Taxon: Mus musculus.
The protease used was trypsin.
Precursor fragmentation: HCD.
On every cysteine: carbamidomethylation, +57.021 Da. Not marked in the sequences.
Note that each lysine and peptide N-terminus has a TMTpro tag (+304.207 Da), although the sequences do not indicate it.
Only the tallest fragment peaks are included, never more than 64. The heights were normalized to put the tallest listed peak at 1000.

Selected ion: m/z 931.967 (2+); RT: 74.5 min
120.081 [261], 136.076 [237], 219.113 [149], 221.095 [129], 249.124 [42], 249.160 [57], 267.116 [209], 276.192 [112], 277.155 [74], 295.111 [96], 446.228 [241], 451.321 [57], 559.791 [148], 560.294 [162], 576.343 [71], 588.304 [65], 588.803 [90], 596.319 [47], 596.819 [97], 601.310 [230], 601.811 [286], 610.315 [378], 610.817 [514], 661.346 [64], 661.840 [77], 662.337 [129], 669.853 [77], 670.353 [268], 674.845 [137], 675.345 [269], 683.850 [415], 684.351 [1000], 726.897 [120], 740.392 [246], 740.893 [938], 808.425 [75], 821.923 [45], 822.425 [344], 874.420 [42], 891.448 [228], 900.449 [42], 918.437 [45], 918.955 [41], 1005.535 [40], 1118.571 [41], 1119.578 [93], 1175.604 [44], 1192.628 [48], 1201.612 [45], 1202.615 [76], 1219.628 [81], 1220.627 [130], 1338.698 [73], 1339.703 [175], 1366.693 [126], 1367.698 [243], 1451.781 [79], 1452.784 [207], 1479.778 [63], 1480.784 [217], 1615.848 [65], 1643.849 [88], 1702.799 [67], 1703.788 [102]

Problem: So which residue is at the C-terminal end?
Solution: That is alanine (A).

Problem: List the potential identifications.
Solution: RDEADINTFIYMA
ID confidence: 0.99

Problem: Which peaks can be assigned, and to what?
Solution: 120.081 F immonium; 136.076 Y immonium; 221.095 y2+; 559.791 b7++; 560.294 b7++ isotope; 576.343 b2+; 601.310 b8-H2O++; 601.811 b8-H2O++ isotope; 610.315 b8++; 610.817 b8++ isotope; 674.845 b9-H2O++; 683.850 b9++; 740.392 b10++; 821.923 b11++; 874.420 b5-NH3+; 891.448 b5+; 1118.571 b7+; 1201.612 b8-H2O+; 1219.628 b8+; 1338.698 a9+; 1366.693 b9+; 1451.781 a10+; 1479.778 b10+